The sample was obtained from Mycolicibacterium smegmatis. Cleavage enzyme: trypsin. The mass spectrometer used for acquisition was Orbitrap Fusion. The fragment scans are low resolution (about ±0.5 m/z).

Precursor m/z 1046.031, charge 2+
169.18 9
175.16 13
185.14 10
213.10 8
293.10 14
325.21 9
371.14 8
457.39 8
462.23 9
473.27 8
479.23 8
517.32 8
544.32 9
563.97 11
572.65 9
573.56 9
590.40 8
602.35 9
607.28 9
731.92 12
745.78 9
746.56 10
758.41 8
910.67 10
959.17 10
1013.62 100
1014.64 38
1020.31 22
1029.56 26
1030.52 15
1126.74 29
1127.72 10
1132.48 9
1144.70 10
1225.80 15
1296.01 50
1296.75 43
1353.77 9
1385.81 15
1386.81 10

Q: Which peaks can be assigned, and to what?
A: 175.16: y1, 517.32: y5, 758.41: y8, 1013.62: y11, 1126.74: y12, 563.97: y12 2+, 1225.80: y13, 1385.81: y14, 293.10: b2, 479.23: b4, 607.28: b5, 462.23: b4-NH3, 1014.64: y11 isotope, 1127.72: y12 isotope, 1386.81: y14 isotope

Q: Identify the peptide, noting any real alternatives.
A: YEADQVC[+57.0215]VIPGTAAVAGITR
Confidence: 0.99

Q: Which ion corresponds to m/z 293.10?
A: Assignment for m/z 293.10: b2, i.e. the first 2 residues (YE), charge 1+.

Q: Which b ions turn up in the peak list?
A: b2, b4 and b5.

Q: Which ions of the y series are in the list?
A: y1, y5, y8, y11, y12, y13 and y14.